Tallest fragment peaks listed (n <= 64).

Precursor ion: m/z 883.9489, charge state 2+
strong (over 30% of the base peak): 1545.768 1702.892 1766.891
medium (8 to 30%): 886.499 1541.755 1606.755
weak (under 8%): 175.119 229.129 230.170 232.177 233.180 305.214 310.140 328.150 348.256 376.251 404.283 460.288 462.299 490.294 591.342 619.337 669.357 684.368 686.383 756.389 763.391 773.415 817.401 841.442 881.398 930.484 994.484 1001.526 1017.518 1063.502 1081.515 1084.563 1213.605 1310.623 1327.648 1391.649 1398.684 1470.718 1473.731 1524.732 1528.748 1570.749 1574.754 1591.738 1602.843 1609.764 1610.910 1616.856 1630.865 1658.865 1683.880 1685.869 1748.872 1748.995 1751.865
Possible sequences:
1. (tmtpro)-ANEM(ox)DISPETLAR, probability 99%
Mods: a TMTpro tag on the N-terminus and oxidation on M4
Formula: C67[13C]7H124N18[15N]2O27S
Precursor error: -0.5 ppm
Share of listed intensity explained: 37%
Backbone bonds with an ion: 9 of 12
Species: Python bivittatus
Observed mass: 1765.883 Da
Annotation: y(1) 175.119; y(4) 460.288; y(6) 686.383; y(7) 773.415; y(8) 886.499; y(9) 1001.526; y(12) 1391.649; b(1) 376.251; b(2) 490.294; b(3) 619.337; b(5) 881.398; b(6) 994.484; b(7) 1081.515; y(2)-NH3 229.129; y(6)-NH3 669.357; y(7)-NH3 756.389; y(10)-CH4SO 1084.563; y(11)-CH4SO 1213.605; y(12)-CH4SO 1327.648; b(5)-CH4SO 817.401; b(6)-CH4SO 930.484; b(7)-CH4SO 1017.518; b(7)-H2O 1063.502; a(1) 348.256; a(2) 462.299; a(3) 591.342; precursor 1766.891; int PET-H2O 310.140; int PET 328.150; cleaved tag 305.214

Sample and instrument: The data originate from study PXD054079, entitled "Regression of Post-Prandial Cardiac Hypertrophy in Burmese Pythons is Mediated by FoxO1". Sample source (organism): Python bivittatus. Recorded for this sample: material: heart ventricle tissue; mixed: pooled feeding timepoints (TMT multiplex). The digestion used trypsin. Spectrometer: Q Exactive HF-X. Fragments with a clear isotope pattern were recalculated as singly charged ions.